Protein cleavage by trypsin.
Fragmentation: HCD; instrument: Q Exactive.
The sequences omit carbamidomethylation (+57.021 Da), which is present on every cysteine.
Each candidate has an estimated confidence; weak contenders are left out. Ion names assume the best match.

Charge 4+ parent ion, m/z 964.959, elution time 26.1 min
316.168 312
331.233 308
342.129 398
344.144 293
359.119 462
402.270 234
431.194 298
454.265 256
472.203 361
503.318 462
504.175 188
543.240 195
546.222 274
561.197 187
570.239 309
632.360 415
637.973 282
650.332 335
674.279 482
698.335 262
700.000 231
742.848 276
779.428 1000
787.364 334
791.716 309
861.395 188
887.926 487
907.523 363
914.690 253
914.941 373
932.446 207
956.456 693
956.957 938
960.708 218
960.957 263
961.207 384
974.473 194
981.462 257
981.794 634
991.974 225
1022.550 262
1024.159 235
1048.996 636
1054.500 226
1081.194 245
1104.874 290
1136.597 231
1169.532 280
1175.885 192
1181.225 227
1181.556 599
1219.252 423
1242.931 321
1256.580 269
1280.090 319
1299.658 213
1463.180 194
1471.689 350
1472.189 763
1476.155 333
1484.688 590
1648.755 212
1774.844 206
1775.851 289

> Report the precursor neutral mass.
In daltons, 3855.807, from (m/z − 1.00728) × 4.

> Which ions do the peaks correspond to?
y_3+ +AIK = 331.23, y_4+ +A = 402.27, y_5+ +T = 503.32, y_6+ +E = 632.36, y_7+ +F = 779.43, y_8+ +K = 907.52, y_8++ = 454.27, y_9+ +D = 1022.55, y_10+ +N = 1136.60, y_11+ +Y = 1299.66, y_11++ = 650.33, y_16+ = 1774.84, y_16++ = 887.93, y_17++ +H = 956.46, y_17+++ = 637.97, y_18++ +A = 991.97, y_19++ +N = 1049.00, y_21+++ +YI = 791.72, y_26++ = 1471.69, y_26+++ = 981.46, y_27+++ +K = 1024.16, y_32+++ = 1181.23, b_3+ +MAI = 316.17, b_4+ +D = 431.19, b_5+ +D = 546.22, b_7+ +AG = 674.28, b_8+ +I = 787.36, b_12+ = 1256.58, b_14+ +ID = 1484.69, b_14++ = 742.85, y_26-NH3++ = 1463.18, precursor-NH3++++ = 960.71, internal PED = 342.13, internal IDD = 344.14, internal DDAG = 359.12, internal PEDID = 570.24, y_17++ isotope = 956.96, precursor-NH3++++ isotope = 960.96, precursor-NH3++++ 2nd isotope = 961.21, y_26+++ isotope = 981.79, y_32+++ isotope = 1181.56, y_26++ isotope = 1472.19, y_16+ isotope = 1775.85

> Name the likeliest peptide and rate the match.
MAIDDAGIKPEDIDYINAHGTSTEYNDKFETAAIK (firm, 99%)

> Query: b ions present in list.
b3, b4, b5, b7, b8, b12 and b14.

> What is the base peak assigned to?
m/z 779.428, ion y_7+, the last 7 residues (FETAAIK), charge 1+.